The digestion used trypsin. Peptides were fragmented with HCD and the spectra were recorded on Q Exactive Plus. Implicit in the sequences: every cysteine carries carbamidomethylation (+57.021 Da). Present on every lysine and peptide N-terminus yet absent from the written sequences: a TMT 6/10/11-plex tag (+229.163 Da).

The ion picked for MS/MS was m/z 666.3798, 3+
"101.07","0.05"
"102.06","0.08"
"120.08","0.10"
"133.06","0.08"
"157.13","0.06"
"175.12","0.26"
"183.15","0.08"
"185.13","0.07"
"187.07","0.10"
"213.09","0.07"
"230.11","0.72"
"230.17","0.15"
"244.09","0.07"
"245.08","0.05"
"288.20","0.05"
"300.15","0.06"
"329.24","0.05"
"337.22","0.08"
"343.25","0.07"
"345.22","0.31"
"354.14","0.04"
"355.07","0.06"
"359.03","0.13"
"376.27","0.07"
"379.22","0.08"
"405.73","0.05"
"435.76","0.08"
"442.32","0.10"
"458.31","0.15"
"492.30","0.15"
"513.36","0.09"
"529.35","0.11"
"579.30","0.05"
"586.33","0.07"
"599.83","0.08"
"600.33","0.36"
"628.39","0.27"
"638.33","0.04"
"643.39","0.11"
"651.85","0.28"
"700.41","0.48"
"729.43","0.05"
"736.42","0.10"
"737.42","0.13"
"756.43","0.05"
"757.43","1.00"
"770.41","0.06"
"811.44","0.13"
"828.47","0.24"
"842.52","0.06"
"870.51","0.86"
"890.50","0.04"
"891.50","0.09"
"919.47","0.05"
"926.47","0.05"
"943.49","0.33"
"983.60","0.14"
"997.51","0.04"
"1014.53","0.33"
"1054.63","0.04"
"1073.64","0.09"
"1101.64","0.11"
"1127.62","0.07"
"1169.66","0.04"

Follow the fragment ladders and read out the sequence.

The precursor has m/z 666.3798 and charge 3+, which gives a neutral mass of 1996.118 Da.

y ions in order from the C-terminus, measured from water plus a proton (19.018):
y1 175.12: +156.10 = R
y2 288.20: +113.08 = L/I
y3 345.22: +57.02 = G
y4 458.31: +113.09 = L/I
y5 529.35: +71.04 = A
y6 643.39: +114.04 = N
y7 700.41: +57.02 = G
y8 828.47: +128.06 = Q
y9 943.49: +115.02 = D
y10 1014.53: +71.04 = A
y11 1127.62: +113.09 = L/I
Subtracting the last y ion from MH+: 869.50 = a gap (residues unknown)

Starting from a proton (1.007), the b series reads from the N-terminus:
b1 343.25: +342.24 = L/I with the terminal +229.16
b2 442.32: +99.07 = V
b3 513.36: +71.04 = A
b4 628.39: +115.03 = D
b5 757.43: +129.04 = E
b6 870.51: +113.08 = L/I
b7 983.60: +113.09 = L/I
b8 1054.63: +71.03 = A
b9 1169.66: +115.03 = D

Peptide matched to the spectrum: LVADELLADQGNALGIR, computed mass 1996.116 Da. Note that the steps do not separate L from I.

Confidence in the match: firm
Fragment matches: 101.07: imm(Q), 102.06: imm(E), 157.13: int(LA-CO), 175.12: y1, 185.13: int(LA), 187.07: int(AD), 230.17: cleaved tag, 244.09: int(DQ), 245.08: int(DE), 288.20: y2, 300.15: int(LAD), 343.25: b1, 345.22: y3, 442.32: b2, 458.31: y4, 513.36: b3, 529.35: y5, 628.39: b4, 643.39: y6, 700.41: y7, 729.43: a5, 757.43: b5, 811.44: y8-NH3, 828.47: y8, 842.52: a6, 870.51: b6, 926.47: y9-NH3, 943.49: y9, 983.60: b7, 997.51: y10-NH3, 1014.53: y10, 1054.63: b8, 1127.62: y11, 1169.66: b9